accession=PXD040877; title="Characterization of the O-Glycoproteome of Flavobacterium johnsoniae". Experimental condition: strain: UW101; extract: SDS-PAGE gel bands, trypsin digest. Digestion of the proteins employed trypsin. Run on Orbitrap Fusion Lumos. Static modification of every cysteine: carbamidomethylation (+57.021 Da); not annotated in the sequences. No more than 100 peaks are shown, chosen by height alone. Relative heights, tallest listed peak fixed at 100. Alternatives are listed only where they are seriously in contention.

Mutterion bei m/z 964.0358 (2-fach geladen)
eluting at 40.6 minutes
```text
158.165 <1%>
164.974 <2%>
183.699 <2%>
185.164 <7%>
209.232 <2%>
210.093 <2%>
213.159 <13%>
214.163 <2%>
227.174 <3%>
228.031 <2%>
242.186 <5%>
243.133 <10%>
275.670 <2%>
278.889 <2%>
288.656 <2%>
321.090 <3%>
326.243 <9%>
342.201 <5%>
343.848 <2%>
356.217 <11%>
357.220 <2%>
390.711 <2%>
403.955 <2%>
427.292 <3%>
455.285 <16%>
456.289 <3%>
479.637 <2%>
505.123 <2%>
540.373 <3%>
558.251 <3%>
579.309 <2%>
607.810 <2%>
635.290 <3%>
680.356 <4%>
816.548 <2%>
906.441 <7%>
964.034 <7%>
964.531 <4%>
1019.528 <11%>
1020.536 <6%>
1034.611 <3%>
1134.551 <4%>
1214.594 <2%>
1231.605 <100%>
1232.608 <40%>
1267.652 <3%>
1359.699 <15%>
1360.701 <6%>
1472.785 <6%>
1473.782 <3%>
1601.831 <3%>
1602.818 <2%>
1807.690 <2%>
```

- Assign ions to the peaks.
  185.164 = a2 | 213.159 = b2 | 214.163 = b2 isotope | 227.174 = int LI | 242.186 = int LK | 243.133 = int IE | 326.243 = b3 | 356.217 = int LIE | 357.220 = int LIE isotope | 427.292 = a4 | 455.285 = b4 | 456.289 = b4 isotope | 635.290 = y6 | 680.356 = y13^2 | 906.441 = y9 | 964.034 = parent^2 | 964.531 = parent^2 isotope | 1019.528 = y10 | 1020.536 = y10 isotope | 1134.551 = y11 | 1231.605 = y12 | 1232.608 = y12 isotope | 1359.699 = y13 | 1360.701 = y13 isotope | 1472.785 = y14 | 1473.782 = y14 isotope | 1601.831 = y15

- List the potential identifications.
  * VLIELKPDIATVACGTAR, 99%

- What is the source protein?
  Beta-lactamase domain protein (Fjoh_4971, A5FA02), residues 170 to 187.